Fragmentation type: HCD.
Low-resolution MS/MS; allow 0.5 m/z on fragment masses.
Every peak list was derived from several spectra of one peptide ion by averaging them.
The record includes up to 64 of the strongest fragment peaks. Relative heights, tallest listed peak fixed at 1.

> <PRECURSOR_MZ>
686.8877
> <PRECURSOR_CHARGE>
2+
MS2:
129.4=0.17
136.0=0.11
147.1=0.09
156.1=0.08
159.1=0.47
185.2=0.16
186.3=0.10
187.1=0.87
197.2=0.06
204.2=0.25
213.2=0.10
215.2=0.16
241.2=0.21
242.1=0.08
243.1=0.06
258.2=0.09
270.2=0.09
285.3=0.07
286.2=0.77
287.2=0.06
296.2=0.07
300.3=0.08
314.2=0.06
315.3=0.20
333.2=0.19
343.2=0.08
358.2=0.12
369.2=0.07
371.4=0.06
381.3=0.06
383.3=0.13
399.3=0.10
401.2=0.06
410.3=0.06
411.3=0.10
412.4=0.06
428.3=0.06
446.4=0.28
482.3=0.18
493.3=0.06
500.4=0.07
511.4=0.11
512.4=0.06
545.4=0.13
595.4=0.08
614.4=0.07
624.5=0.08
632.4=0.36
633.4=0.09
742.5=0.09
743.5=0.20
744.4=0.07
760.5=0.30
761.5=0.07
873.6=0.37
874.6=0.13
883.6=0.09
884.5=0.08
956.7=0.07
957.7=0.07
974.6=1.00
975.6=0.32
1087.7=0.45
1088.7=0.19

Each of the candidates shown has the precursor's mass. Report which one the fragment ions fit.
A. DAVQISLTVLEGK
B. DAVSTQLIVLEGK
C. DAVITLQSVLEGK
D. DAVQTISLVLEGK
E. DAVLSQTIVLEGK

DAVITLQSVLEGK, choice C.

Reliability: 0.99
Explained peaks:
m/z 147.1: y1
m/z 159.1: a2
m/z 187.1: b2
m/z 204.2: y2
m/z 258.2: a3
m/z 286.2: b3
m/z 315.3: y3-H2O
m/z 333.2: y3
m/z 371.4: a4
m/z 381.3: b4-H2O
m/z 399.3: b4
m/z 446.4: y4
m/z 482.3: b5-H2O
m/z 500.4: b5
m/z 545.4: y5
m/z 595.4: b6-H2O
m/z 614.4: y6-H2O
m/z 632.4: y6
m/z 633.4: y6 13C
m/z 742.5: y7-H2O
m/z 743.5: y7-NH3
m/z 744.4: y7-NH3 13C
m/z 760.5: y7
m/z 761.5: y7 13C
m/z 873.6: y8
m/z 874.6: y8 13C
m/z 956.7: y9-H2O
m/z 974.6: y9
m/z 975.6: y9 13C
m/z 1087.7: y10
m/z 1088.7: y10 13C